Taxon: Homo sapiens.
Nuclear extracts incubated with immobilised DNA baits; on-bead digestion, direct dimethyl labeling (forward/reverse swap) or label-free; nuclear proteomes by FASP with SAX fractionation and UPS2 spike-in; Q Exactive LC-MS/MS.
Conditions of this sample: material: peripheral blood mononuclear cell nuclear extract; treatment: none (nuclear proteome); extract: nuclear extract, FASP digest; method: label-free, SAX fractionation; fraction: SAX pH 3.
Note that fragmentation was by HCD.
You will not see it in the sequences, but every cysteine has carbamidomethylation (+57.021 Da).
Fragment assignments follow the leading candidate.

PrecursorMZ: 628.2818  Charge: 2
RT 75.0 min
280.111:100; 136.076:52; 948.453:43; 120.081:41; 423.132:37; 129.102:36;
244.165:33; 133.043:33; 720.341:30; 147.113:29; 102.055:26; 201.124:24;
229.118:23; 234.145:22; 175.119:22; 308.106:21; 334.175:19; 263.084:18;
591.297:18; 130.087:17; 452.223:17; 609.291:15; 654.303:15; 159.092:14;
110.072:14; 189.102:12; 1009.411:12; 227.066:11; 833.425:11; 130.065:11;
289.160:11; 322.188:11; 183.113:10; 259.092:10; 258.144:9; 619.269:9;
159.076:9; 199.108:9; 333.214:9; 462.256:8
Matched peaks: a2 (280.111) | y8 (948.453) | Imm-F (120.081) | b3 (423.132) | y1-H2O (129.102) | a1 (133.043) | y6 (720.341) | y1 (147.113) | Imm-E (102.055) | int. DI-CO (201.124) | int. DI (229.118) | y2 (234.145) | b2 (308.106) | y5 (591.297) | y1-NH3 (130.087) | y7 (833.425) | int. EE (259.092) | precursor-H2O(2+) (619.269) | y3 (333.214) | y4 (462.256)
Proposed sequence: CFDIEEEVSK, confident, 99%
Mods: only the fixed ones
Theoretical neutral mass: 1254.5438 Da
Error: +4.2 ppm
Protein: Serine/threonine-protein kinase TBK1 (TBK1, Q9UHD2)